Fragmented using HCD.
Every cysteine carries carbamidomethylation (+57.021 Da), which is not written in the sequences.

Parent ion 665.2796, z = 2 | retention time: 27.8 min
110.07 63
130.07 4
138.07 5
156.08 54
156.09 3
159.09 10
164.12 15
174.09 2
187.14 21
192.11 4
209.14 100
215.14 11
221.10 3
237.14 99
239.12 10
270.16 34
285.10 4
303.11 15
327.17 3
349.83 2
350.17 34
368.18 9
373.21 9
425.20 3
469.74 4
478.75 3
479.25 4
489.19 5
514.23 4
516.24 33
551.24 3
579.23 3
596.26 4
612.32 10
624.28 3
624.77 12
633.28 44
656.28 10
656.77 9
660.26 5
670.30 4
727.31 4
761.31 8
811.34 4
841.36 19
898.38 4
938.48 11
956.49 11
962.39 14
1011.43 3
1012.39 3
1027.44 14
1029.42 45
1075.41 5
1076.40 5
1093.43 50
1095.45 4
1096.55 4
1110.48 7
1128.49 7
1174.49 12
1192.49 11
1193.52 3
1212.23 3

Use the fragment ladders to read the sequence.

Precursor neutral mass is 1328.545 Da (m/z 665.2796, charge state 2+).

The y ions, taken from the C-terminus, build up from water plus a proton (19.018):
y1 156.08: +137.06 = H
y2 303.11: +147.03 = M(+15.99)
y3 489.19: +186.08 = W
y5 660.26: +171.07 = a gap that may be G + N (this step gives no order)
y6 761.31: +101.05 = T
y8 962.39: +201.08 = a gap that may be N + S (this step gives no order)
y9 1093.43: +131.04 = M
y10 1192.49: +99.06 = V
From the last y ion to the intact peptide (MH+): 137.06 = H

b series | from N-terminus | start H+ (1.007):
b2 237.14: +236.13 = a gap that may be H + V (this step gives no order)
b3 368.18: +131.04 = M
b 670.30: +302.12 = residues not identified by this step
b 841.36: +171.06 = a gap that may be G + N (this step gives no order)
b 1027.44: +186.08 = W
b 1174.49: +147.05 = M(+15.99)
Gap between the last b ion and the whole peptide (MH+, less water): 137.05 = H

Reading, N- to C-terminus: HVM<gap 201.08>T<gap 171.06>WM[Oxidation]H (unresolved stretches are given as masses).

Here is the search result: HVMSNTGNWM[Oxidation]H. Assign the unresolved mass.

201.08 Da is SN, whose residues add up to 201.075.
171.06 Da is GN, whose residues add up to 171.064.
Peptide mass: 1328.539 Da (calculated).

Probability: 99%
Fragment ions:
156.08  y1+
303.11  y2+
489.19  y3+
660.26  y5+
761.31  y6+
962.39  y8+
1093.43  y9+
1192.49  y10+
237.14  b2+
368.18  b3+
670.30  b6+
841.36  b8+
1027.44  b9+
514.23  b9++
1174.49  b10+
138.07  y1-H2O+
239.12  y2-CH4SO+
285.10  y2-H2O+
425.20  y3-CH4SO+
898.38  y8-CH4SO+
1029.42  y9-CH4SO+
1075.41  y9-H2O+
1076.40  y9-NH3+
1128.49  y10-CH4SO+
350.17  b3-H2O+
551.24  b5-H2O+
1110.48  b10-CH4SO+
579.23  b10-NH3++
209.14  a2+
633.28  parent-CH4SO++
656.28  parent-H2O++
656.77  parent-NH3++
110.07  imm. H
159.09  imm. W